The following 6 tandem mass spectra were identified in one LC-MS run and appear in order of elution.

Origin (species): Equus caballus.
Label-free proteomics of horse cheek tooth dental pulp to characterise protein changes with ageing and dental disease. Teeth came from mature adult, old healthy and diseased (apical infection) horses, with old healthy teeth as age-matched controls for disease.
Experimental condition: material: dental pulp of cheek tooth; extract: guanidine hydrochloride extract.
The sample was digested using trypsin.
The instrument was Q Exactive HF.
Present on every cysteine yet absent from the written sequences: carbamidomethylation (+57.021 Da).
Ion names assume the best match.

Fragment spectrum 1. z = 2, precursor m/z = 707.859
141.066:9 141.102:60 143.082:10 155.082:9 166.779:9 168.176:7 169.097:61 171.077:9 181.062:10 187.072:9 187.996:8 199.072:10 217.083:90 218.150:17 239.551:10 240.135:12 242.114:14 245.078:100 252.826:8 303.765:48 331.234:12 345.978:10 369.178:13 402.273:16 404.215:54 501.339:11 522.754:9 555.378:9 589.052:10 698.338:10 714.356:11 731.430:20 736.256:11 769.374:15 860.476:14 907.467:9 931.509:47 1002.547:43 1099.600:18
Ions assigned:
218.15 → y2
331.23 → y3
402.27 → y4
501.34 → y5
731.43 → y7
860.48 → y8
931.51 → y9
1002.55 → y10
1099.60 → y11
245.08 → b2
217.08 → a2
141.10 → internal AP-CO
143.08 → internal AA
169.10 → internal AP
240.14 → internal APA
369.18 → internal EAPA
Proposed peptides:
- DEAPAAETEVALAK (confidence 99%)

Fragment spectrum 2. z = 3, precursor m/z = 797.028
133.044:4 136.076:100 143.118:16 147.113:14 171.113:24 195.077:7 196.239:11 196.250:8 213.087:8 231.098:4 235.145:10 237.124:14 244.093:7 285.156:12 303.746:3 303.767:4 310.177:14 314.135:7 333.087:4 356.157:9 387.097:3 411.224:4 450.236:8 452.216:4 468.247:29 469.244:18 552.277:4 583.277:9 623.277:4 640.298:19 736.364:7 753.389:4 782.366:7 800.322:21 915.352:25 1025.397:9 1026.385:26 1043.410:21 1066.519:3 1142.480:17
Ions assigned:
147.11 → y1
310.18 → y2
411.22 → y3
468.25 → y4
583.28 → y5
800.32 → y7
915.35 → y8
1043.41 → y9
1142.48 → y10
171.11 → b2
285.16 → b3
469.24 → b5
753.39 → b8
450.24 → y4-H2O
1025.40 → y9-H2O
1026.39 → y9-NH3
452.22 → b5-NH3
623.28 → b7-NH3
736.36 → b8-NH3
1066.52 → b11-H2O
143.12 → a2
213.09 → internal TE-H2O
231.10 → internal TE
244.09 → internal QD
333.09 → internal DCG
356.16 → internal NPSG
133.04 → C(cam) immonium
136.08 → Y immonium
Proposed peptides:
- VANPSGNLTETYVQDCGDGTYK (confidence 99%)

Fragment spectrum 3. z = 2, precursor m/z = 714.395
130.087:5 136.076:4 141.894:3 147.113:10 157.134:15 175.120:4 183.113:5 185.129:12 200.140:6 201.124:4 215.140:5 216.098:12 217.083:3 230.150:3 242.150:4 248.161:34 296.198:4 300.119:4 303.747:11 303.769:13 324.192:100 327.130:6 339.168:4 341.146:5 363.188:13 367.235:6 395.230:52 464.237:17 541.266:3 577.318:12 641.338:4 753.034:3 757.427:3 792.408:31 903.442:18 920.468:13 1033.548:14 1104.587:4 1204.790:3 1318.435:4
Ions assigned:
147.11 → y1
248.16 → y2
363.19 → y3
464.24 → y4
577.32 → y5
792.41 → y7
920.47 → y8
1033.55 → y9
1104.59 → y10
324.19 → b3
395.23 → b4
130.09 → y1-NH3
230.15 → y2-H2O
903.44 → y8-NH3
183.11 → a2
296.20 → a3
367.24 → a4
157.13 → internal LA-CO
185.13 → internal LA
215.14 → internal LT
216.10 → internal QS
217.08 → internal TD
242.15 → internal LQ
Proposed peptides:
- (pyro)-QVLALQSQLTDTK (confidence 99%)

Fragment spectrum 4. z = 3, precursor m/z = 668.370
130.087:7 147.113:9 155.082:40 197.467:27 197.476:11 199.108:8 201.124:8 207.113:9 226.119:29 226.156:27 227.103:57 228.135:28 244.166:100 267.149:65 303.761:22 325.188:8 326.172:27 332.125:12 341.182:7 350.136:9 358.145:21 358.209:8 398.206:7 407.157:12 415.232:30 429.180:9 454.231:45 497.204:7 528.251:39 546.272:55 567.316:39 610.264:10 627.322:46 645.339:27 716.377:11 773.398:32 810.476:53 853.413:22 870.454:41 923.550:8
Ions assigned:
147.11 → y1
244.17 → y2
810.48 → y7
326.17 → b3
528.25 → b5
627.32 → b6
853.41 → b8
130.09 → y1-NH3
226.16 → y2-H2O
358.15 → internal PEM
429.18 → internal PEMA
454.23 → internal PEVQ
567.32 → internal PEVQL
Proposed peptides:
- VPEMAVPEVQLPEVQLPK (confidence 90%)
Probably co-isolated: FFDSFGDLSNPGAVMGNPK (3+, m/z 667.31): y3 358.21, y4 415.23, b4 497.20, y5 546.27, y6 645.34, y7 716.38, y8 773.40, y9 870.45

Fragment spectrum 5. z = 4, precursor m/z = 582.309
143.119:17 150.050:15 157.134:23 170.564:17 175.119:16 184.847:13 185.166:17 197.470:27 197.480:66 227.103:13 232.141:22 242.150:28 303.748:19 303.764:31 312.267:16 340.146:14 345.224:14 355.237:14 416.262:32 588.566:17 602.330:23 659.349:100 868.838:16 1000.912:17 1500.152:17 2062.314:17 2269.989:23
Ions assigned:
175.12 → y1
232.14 → y2
345.22 → y3
416.26 → y4
602.33 → y6
659.35 → y7
242.15 → b3
355.24 → b4
Proposed peptides:
- AAVLALWDKVNEEEVGGEALGR (confidence 90%)

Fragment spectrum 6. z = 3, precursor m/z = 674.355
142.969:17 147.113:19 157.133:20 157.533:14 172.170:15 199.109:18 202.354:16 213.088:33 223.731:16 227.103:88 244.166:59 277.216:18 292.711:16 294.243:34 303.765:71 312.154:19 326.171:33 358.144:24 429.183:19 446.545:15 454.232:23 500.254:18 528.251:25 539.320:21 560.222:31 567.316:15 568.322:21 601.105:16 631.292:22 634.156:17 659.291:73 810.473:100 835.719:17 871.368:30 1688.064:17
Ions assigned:
147.11 → y1
244.17 → y2
810.47 → y7
358.14 → b3
560.22 → b5
659.29 → b6
871.37 → b8
631.29 → a6
312.15 → internal VPD
326.17 → internal PEV
429.18 → internal PEMA
454.23 → internal PEVQ
528.25 → internal PEMAV
567.32 → internal PEVQL
Proposed peptides:
- MPEMAVPDVQLPEVQLPK (confidence 90%)